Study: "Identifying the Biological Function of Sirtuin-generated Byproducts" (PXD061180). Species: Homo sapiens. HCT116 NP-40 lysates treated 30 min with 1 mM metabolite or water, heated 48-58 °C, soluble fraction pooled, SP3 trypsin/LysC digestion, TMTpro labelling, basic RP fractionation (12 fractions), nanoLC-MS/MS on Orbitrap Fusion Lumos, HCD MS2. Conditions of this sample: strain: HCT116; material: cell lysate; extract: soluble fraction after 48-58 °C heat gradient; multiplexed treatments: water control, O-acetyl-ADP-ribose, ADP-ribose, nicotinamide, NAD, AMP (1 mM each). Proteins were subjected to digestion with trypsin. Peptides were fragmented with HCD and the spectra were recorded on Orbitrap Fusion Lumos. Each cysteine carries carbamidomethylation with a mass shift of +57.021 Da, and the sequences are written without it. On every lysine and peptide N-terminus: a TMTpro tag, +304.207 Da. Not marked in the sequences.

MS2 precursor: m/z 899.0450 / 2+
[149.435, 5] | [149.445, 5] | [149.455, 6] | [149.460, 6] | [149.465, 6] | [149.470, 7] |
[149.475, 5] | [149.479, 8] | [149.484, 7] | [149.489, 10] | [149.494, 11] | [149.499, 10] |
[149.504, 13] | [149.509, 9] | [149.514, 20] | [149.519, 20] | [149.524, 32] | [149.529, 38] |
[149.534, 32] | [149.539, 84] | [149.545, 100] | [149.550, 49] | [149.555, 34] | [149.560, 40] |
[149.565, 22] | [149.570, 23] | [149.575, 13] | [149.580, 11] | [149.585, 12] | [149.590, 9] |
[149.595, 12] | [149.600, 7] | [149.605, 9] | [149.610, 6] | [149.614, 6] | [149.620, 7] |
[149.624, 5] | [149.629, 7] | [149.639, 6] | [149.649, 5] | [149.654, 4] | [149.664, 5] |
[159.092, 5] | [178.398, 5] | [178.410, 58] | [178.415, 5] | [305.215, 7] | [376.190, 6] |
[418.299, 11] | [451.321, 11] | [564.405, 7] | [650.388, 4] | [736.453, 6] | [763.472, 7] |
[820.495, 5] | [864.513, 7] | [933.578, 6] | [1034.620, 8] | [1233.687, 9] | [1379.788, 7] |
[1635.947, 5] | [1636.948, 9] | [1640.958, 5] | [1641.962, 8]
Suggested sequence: ITMLGIQGDLK, probability 90%
Modifications: only the fixed ones
Precursor error: +1.5 ppm
Matched intensity: 10%
Cleavages seen: 8 of 10
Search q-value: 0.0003
Order not shown by the fragments: T2-M3, G8-D9
Assignments:
m/z 451.321: y1
m/z 418.299: b1
m/z 1233.687: b9
m/z 1034.620: y7
m/z 564.405: y2
m/z 1379.788: y10
m/z 305.215: tag ion
m/z 763.472: b4
m/z 864.513: y5
m/z 933.578: b6
m/z 736.453: y4
m/z 820.495: b5
m/z 650.388: b3